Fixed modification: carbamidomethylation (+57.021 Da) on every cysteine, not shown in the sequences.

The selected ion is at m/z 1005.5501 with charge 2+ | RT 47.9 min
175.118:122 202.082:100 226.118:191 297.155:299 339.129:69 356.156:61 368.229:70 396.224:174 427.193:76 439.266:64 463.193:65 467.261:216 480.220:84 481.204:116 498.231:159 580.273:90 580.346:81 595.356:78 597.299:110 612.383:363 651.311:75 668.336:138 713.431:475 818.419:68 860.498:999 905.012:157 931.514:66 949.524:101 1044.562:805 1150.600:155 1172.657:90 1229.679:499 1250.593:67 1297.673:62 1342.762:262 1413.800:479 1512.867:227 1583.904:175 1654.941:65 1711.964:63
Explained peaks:
mz,ion
175.118,y1 +R
1172.657,b11
1229.679,b12 +G
1342.762,b13 +I
Possible identities: {"[Acetyl]-M[Oxidation]KRAIVIGASSGIGHEVAR": 0.55}
Precursor neutral mass: 2009.086 Da

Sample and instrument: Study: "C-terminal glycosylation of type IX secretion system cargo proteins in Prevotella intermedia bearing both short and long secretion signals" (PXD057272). organism=Prevotella intermedia ATCC 25611 = DSM 20706. Recorded for this sample: strain: ATCC 25611; medium: brain-heart infusion and tryptic soy broth with hemin, vitamin K and cysteine; time: 24 h growth. Proteolytic enzyme: trypsin. These spectra were measured on Orbitrap Fusion Lumos.